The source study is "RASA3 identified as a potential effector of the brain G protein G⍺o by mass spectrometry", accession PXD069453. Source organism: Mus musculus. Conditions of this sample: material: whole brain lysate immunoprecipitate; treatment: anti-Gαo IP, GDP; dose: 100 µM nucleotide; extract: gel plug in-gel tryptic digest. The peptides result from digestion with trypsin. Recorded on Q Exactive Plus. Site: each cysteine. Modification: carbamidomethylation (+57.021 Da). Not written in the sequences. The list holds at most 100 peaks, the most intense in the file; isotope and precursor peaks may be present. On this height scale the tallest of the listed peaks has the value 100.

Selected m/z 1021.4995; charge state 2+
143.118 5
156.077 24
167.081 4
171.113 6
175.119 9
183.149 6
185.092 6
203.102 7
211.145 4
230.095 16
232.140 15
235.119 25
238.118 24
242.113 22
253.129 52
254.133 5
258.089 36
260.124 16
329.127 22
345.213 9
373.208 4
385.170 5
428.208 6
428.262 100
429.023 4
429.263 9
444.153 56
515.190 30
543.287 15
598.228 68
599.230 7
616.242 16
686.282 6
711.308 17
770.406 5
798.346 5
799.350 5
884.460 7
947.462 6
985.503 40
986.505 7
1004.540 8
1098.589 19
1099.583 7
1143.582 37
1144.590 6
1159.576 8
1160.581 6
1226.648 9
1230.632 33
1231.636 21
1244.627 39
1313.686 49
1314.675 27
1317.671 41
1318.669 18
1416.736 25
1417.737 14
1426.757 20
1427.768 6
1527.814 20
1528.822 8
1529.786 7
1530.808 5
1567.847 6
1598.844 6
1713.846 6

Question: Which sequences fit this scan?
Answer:
#1 (+26)-ACADATLSQITNNIDPVGR, highly likely

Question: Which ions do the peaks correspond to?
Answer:
175.119,y1
232.140,y2
428.262,y4
543.287,y5
770.406,y7
884.460,y8
985.503,y9
1098.589,y10
1226.648,y11
1313.686,y12
1426.757,y13
1527.814,y14
1598.844,y15
258.089,b2
329.127,b3
444.153,b4
515.190,b5
616.242,b6
598.228,b6-H2O
711.308,b7-H2O
798.346,b8-H2O
230.095,a2
373.208,ATLS internal
429.263,y4 M+1
599.230,b6-H2O M+1
799.350,b8-H2O M+1
986.505,y9 M+1
1099.583,y10 M+1
1427.768,y13 M+1
1528.822,y14 M+1

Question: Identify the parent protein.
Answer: Guanine nucleotide-binding protein G(I)/G(S)/G(T) subunit beta-1 (Gnb1, P62874), residues 24 to 42.

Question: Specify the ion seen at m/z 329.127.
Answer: What appears at m/z 329.127 is b3, namely the first 3 residues (ACA), charge 1+.

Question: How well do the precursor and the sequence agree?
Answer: A theoretical m/z of 1021.5022 puts the error at -2.6 ppm.

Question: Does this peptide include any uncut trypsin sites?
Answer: No.